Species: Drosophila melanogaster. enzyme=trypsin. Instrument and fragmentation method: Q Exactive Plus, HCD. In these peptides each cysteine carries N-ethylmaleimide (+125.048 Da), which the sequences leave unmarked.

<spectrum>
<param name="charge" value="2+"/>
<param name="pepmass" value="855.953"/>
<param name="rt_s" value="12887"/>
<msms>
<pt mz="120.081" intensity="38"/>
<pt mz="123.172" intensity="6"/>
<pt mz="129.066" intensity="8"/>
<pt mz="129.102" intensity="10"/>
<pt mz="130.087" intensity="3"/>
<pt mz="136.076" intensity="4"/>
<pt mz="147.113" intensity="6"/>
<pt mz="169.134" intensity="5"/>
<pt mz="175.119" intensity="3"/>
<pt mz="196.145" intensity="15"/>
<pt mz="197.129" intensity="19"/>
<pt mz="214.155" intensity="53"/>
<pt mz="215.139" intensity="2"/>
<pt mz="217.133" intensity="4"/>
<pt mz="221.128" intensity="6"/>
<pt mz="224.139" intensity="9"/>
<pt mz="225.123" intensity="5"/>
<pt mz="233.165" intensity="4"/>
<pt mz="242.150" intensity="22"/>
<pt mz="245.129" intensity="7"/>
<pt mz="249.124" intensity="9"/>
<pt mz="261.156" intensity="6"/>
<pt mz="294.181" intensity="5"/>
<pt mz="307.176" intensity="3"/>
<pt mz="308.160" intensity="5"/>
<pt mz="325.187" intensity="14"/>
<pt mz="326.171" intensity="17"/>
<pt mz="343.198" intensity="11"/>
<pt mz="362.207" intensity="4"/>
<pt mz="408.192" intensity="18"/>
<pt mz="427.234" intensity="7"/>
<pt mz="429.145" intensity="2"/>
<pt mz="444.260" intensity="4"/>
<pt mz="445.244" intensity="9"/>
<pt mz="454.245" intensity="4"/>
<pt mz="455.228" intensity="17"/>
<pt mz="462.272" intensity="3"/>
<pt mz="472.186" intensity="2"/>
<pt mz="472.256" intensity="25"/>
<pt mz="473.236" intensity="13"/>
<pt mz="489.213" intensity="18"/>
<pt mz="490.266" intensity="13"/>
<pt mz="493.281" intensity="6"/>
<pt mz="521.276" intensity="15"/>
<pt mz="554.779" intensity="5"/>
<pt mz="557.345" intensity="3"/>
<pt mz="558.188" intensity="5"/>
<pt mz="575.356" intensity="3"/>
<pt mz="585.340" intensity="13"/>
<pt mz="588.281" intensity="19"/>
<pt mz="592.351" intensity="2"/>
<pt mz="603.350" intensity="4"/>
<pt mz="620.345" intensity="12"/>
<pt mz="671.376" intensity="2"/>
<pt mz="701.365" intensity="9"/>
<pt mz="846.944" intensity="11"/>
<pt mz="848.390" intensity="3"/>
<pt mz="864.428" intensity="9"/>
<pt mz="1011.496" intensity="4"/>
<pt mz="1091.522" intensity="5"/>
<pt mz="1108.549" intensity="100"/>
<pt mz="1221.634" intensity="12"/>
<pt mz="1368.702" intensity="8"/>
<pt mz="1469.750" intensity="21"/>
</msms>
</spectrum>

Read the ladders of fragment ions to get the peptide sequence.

Neutral precursor mass: 1709.891 Da, from m/z 855.953 at charge 2+.

Start at 19.018 (water plus a proton) and follow the y series from the C-terminus:
y1 147.113: +128.095 = K
y2 261.156: +114.043 = N
y3 489.213: +228.057 = C(+125.05)
y4 588.281: +99.068 = V
y5 701.365: +113.084 = L/I
y6 864.428: +163.063 = Y
y7 1011.496: +147.068 = F
y8 1108.549: +97.053 = P
y9 1221.634: +113.085 = L/I
y10 1368.702: +147.068 = F
y11 1469.750: +101.048 = T
Spacing between the final y ion and MH+: 241.15 = a gap that may be L/I + Q (this step gives no order)

We read the b series from the N-terminus, starting from a proton (1.007):
b2 242.150: +241.143 = a gap that may be L/I + Q (this step gives no order)
b3 343.198: +101.048 = T
b4 490.266: +147.068 = F
b5 603.350: +113.084 = L/I

So far the sequence reads [gap 241.143]TFLPFYLVCNK, with masses in place of the unread parts. Each L may be isoleucine.

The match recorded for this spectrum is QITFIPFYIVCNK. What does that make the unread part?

QI accounts for the 241.143 gap (calc. 241.143).
Peptide mass: 1709.885 Da (calculated).

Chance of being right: 99%
Peak labels: 1108.549 y8, 214.155 a2, 120.081 F immonium, 472.256 b4-H2O, 242.150 b2, 1469.750 y11, 588.281 y4, 197.129 int(IT-H2O), 408.192 int(PFY), 489.213 y3, 326.171 b3-NH3, 521.276 int(IPFY), 325.187 b3-H2O, 585.340 b5-H2O, 490.266 b4, 473.236 b4-NH3, 1221.634 y9, 620.345 int(PFYIV), 846.944 parent-H2O++, 343.198 b3, 129.102 y1-H2O, 249.124 int(TF), 701.365 y5, 864.428 y6, 224.139 b2-H2O, 1368.702 y10, 245.129 int(PF), 147.113 y1, 261.156 y2, 221.128 int(TF-CO), 554.779 y8++, 1091.522 y8-NH3, 225.123 b2-NH3, 136.076 Y immonium, 362.207 int(ITF), 1011.496 y7, 217.133 int(PF-CO), 603.350 b5, 575.356 a5, 462.272 a4, 130.087 y1-NH3, 215.139 int(IT), 472.186 y3-NH3